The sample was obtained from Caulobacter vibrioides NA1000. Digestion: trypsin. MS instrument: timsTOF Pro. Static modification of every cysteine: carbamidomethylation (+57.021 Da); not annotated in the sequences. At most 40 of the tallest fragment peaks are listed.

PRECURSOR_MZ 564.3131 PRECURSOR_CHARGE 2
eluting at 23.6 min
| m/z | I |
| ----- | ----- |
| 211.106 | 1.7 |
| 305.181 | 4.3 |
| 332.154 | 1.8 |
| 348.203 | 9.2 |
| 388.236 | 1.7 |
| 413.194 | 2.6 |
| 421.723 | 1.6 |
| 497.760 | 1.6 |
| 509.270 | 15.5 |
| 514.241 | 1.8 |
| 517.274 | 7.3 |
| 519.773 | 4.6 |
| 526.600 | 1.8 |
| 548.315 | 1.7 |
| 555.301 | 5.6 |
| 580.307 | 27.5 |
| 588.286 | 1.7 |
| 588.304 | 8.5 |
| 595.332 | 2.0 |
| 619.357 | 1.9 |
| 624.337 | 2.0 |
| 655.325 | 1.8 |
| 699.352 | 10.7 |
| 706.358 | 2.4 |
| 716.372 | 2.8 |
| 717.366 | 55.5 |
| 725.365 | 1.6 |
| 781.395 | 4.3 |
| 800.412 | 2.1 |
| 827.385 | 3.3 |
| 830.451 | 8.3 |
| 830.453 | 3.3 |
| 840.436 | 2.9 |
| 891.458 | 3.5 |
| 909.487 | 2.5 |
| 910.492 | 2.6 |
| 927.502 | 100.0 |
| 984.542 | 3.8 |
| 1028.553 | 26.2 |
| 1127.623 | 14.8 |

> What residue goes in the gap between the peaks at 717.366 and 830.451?
A residue mass of 113.084, that of leucine or isoleucine (L/I), matches the observed gap of 113.085.

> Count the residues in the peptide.
Its length is 11 residues.

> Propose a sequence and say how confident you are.
  VTPLHAGFTGK, very strong

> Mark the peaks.
305.18: y3
348.20: internal PLH
413.19: internal HAGF
509.27: y5
548.32: b5
580.31: y6
619.36: b6
699.35: y7-H2O
717.37: y7
830.45: y8
909.49: y9-H2O
910.49: y9-H2O isotope
927.50: y9
1028.55: y10
1127.62: precursor